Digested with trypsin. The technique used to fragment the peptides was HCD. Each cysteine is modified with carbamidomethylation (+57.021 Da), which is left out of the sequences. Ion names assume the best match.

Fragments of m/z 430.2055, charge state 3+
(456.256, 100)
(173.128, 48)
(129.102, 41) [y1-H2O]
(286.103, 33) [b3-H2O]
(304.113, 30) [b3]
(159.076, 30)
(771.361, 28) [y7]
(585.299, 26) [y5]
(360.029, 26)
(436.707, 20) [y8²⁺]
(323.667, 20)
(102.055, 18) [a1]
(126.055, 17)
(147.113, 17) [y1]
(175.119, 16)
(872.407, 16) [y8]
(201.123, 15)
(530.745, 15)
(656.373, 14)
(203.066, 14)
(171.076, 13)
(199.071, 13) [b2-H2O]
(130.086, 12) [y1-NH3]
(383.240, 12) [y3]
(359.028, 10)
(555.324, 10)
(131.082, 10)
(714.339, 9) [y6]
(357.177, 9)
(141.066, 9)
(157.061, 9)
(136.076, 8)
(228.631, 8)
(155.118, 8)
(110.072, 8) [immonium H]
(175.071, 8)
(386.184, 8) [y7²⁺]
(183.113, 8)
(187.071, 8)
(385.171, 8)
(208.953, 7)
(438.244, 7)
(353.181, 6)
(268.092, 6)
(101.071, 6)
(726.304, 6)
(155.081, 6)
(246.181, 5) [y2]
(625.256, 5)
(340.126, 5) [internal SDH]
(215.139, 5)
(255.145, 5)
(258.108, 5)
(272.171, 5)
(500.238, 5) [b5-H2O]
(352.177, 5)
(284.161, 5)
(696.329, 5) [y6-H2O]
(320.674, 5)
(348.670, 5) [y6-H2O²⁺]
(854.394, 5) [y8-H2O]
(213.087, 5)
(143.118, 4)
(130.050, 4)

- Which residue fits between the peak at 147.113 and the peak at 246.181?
  Difference 99.068, in line with valine (V) (residue mass 99.068).

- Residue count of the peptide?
  Residue count: 12.

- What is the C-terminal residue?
  Lysine, K.

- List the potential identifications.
  ESSLTGESDHVK 0.99

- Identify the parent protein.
  Plasma membrane calcium-transporting ATPase 4 (ATP2B4, P23634), residues 236 to 247 (not unique: other genes encoding it, 1).

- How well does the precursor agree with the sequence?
  Calculation gives m/z 430.2054, hence an error of +0.3 ppm.

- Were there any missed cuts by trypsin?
  Count: 0.

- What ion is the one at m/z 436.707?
  The m/z 436.707 peak is y8²⁺, meaning the last 8 residues (TGESDHVK), charge 2+.